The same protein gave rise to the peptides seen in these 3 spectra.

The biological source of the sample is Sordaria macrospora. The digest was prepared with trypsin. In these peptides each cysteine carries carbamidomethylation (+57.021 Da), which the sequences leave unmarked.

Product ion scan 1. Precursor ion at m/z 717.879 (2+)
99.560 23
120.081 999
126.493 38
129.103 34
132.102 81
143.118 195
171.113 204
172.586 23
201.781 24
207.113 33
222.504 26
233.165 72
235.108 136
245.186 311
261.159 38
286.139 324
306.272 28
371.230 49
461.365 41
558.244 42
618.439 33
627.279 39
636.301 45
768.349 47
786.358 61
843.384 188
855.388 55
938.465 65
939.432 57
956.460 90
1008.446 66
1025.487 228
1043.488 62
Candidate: AVDLGTDNGLSFLL
Reliability: secure
Alternatives: none close
Peak labels:
99.560 23 unknown
120.081 999 immonium F
126.493 38 unknown
129.103 34 unknown
132.102 81 y1
143.118 195 a2
171.113 204 b2
172.586 23 unknown
201.781 24 unknown
207.113 33 int SF-CO
222.504 26 unknown
233.165 72 int FL-CO
235.108 136 int SF
245.186 311 y2
261.159 38 int FL
286.139 324 b3
306.272 28 unknown
371.230 49 unknown
461.365 41 unknown
558.244 42 unknown
618.439 33 unknown
627.279 39 unknown
636.301 45 unknown
768.349 47 b8-H2O
786.358 61 b8
843.384 188 b9
855.388 55 unknown
938.465 65 b10-H2O
939.432 57 b10-NH3
956.460 90 b10
1008.446 66 unknown
1025.487 228 b11-H2O
1043.488 62 b11

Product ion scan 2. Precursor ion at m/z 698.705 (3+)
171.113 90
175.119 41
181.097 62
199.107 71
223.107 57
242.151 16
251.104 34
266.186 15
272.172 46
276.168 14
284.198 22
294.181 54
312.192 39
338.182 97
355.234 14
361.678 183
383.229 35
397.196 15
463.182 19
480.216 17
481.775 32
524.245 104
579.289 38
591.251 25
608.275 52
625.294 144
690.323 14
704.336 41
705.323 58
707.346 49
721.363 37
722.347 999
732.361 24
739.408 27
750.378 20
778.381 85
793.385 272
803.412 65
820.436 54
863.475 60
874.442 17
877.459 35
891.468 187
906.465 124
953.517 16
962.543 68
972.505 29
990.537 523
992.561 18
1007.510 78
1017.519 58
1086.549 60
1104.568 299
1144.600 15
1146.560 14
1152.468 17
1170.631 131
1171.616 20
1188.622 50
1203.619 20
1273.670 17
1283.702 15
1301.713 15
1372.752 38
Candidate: GLIQNDHLVPTLAPTGEYR
Reliability: secure
Alternatives: none close
Peak labels:
171.113 90 b2
175.119 41 y1
181.097 62 int PT-H2O
199.107 71 int PT
223.107 57 unknown
242.151 16 int IQ
251.104 34 unknown
266.186 15 b3-H2O
272.172 46 unknown
276.168 14 unknown
284.198 22 b3
294.181 54 int PTL-H2O
312.192 39 int PTL
338.182 97 y2
355.234 14 int LIQ
361.678 183 y6++
383.229 35 int PTLA
397.196 15 y7++
463.182 19 unknown
480.216 17 int NDHL
481.775 32 unknown
524.245 104 y4
579.289 38 unknown
591.251 25 unknown
608.275 52 y5-NH3
625.294 144 y5
690.323 14 unknown
704.336 41 y6-H2O
705.323 58 y6-NH3
707.346 49 unknown
721.363 37 unknown
722.347 999 y6
732.361 24 unknown
739.408 27 unknown
750.378 20 unknown
778.381 85 b7
793.385 272 y7
803.412 65 unknown
820.436 54 unknown
863.475 60 a8
874.442 17 b8-NH3
877.459 35 unknown
891.468 187 b8
906.465 124 y8
953.517 16 unknown
962.543 68 a9
972.505 29 unknown
990.537 523 b9
992.561 18 unknown
1007.510 78 y9
1017.519 58 unknown
1086.549 60 y10-H2O
1104.568 299 y10
1144.600 15 unknown
1146.560 14 unknown
1152.468 17 unknown
1170.631 131 b11-H2O
1171.616 20 b11-NH3
1188.622 50 b11
1203.619 20 unknown
1273.670 17 unknown
1283.702 15 b12-H2O
1301.713 15 b12
1372.752 38 b13

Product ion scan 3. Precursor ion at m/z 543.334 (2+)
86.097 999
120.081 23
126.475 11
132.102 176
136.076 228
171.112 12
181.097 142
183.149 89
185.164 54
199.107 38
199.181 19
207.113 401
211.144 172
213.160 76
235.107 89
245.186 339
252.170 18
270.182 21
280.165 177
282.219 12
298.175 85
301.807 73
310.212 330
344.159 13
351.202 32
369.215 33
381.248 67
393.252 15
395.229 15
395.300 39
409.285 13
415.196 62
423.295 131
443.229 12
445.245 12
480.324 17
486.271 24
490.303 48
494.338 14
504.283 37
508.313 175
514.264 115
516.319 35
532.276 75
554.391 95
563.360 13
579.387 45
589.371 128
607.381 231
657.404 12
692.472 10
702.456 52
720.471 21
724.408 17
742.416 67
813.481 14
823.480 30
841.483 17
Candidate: AYPTVPIVLL
Reliability: secure
Alternatives: none close
Peak labels:
86.097 999 immonium L/I
120.081 23 unknown
126.475 11 unknown
132.102 176 y1
136.076 228 immonium Y
171.112 12 int PT-CO
181.097 142 int PT-H2O
183.149 89 int PI-CO
185.164 54 int IV-CO
199.107 38 int PT
199.181 19 unknown
207.113 401 a2
211.144 172 int PI
213.160 76 int IV
235.107 89 b2
245.186 339 y2
252.170 18 unknown
270.182 21 unknown
280.165 177 int PTV-H2O
282.219 12 unknown
298.175 85 int PTV
301.807 73 unknown
310.212 330 int VPI
344.159 13 unknown
351.202 32 unknown
369.215 33 unknown
381.248 67 unknown
393.252 15 unknown
395.229 15 int PTVP
395.300 39 unknown
409.285 13 unknown
415.196 62 b4-H2O
423.295 131 int PIVL
443.229 12 unknown
445.245 12 unknown
480.324 17 unknown
486.271 24 unknown
490.303 48 unknown
494.338 14 unknown
504.283 37 a5
508.313 175 int PTVPI
514.264 115 b5-H2O
516.319 35 unknown
532.276 75 b5
554.391 95 y5
563.360 13 unknown
579.387 45 unknown
589.371 128 unknown
607.381 231 int PTVPIV
657.404 12 unknown
692.472 10 unknown
702.456 52 unknown
720.471 21 unknown
724.408 17 b7-H2O
742.416 67 b7
813.481 14 a8
823.480 30 unknown
841.483 17 b8

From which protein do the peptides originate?
Glutamine synthetase (SMACR_07837, A0A8S8ZSJ5).

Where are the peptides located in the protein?
AYPTVPIVLL (296-305), GLIQNDHLVPTLAPTGEYR (496-514), AVDLGTDNGLSFLL (556-569).

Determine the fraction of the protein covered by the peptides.
Covered residues: 43/900 (5%).